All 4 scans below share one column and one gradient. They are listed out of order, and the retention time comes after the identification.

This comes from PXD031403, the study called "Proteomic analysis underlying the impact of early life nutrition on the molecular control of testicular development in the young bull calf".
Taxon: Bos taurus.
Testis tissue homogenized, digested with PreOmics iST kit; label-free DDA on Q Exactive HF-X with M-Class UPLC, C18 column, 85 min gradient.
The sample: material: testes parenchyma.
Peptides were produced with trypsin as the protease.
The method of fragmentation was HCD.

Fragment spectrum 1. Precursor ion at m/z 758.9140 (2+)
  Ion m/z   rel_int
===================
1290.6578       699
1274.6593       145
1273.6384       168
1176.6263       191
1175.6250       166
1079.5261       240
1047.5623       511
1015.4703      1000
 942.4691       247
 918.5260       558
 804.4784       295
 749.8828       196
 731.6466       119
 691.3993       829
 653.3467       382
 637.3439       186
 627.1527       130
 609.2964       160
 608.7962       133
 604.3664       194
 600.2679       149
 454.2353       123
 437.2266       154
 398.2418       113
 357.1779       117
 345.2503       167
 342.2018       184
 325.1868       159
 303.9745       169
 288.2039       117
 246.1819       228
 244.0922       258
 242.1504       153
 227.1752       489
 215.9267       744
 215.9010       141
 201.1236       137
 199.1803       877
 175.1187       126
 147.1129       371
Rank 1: ILDQENLSSTAVVK
Estimated confidence: almost certain, 99%
Identified fragments:
y1	147.1129
a2	199.1803
internal-LS	201.1236
b2	227.1752
internal-DQ	244.0922
y2	246.1819
b3	342.2018
y3	345.2503
internal-LDQ	357.1779
y6	604.3664
y7	691.3993
y8	804.4784
y9	918.5260
y10	1047.5623
y11	1175.6250
y11+i	1176.6263
y12-NH3	1273.6384
y12	1290.6578
RT (min): 55.2

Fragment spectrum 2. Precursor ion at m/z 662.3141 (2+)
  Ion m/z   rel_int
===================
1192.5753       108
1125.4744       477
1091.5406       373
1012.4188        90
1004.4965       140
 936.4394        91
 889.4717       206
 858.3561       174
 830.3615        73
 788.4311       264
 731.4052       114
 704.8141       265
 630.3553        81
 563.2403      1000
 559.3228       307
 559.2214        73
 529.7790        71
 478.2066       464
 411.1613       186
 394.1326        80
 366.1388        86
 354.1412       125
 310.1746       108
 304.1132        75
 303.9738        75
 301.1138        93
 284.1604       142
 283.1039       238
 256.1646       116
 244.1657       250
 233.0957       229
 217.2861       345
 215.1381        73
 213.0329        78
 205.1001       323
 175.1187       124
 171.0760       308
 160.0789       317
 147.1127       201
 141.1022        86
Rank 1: MTSDTGTAPFAPK
Estimated confidence: almost certain, 99%
Identified fragments:
y1	147.1127
a2	205.1001
b2	233.0957
y2	244.1657
internal-TSD	304.1132
y5	559.3228
y6	630.3553
y7	731.4052
y8	788.4311
y9	889.4717
y10	1004.4965
y11	1091.5406
y12	1192.5753
RT (min): 41.0

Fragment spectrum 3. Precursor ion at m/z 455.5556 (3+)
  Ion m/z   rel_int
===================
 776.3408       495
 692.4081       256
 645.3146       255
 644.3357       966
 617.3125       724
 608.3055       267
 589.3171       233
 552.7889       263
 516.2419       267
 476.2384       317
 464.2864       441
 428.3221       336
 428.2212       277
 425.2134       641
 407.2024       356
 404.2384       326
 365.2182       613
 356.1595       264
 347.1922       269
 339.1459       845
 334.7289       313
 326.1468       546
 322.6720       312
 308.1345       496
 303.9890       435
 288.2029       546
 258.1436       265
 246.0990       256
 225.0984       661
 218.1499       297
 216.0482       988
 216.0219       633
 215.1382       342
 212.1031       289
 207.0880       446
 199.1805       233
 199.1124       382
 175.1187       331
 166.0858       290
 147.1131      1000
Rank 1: MERFPDLEAEK
Estimated confidence: almost certain, 99%
Identified fragments:
y1	147.1131
y2-H2O	258.1436
y3	347.1922
y4	476.2384
y9²⁺	552.7889
y5	589.3171
y10-H2O²⁺	608.3055
y10²⁺	617.3125
b6	776.3408
RT (min): 52.4

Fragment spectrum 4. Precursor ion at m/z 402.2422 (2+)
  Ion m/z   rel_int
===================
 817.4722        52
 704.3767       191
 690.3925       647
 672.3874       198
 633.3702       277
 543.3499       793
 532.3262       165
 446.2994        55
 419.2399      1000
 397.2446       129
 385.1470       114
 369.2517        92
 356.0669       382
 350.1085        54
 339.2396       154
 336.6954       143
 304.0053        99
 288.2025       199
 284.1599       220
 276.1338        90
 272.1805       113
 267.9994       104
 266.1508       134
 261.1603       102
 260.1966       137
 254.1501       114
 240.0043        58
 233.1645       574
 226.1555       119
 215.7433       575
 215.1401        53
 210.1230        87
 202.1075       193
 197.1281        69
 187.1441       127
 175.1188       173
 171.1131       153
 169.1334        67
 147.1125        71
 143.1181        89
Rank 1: LGTLPFR
Estimated confidence: almost certain, 99%
Identified fragments:
a2	143.1181
b2	171.1131
y1	175.1188
b3-H2O	254.1501
y6-H2O²⁺	336.6954
y3	419.2399
y4	532.3262
y5	633.3702
y6-H2O	672.3874
y6	690.3925
RT (min): 60.7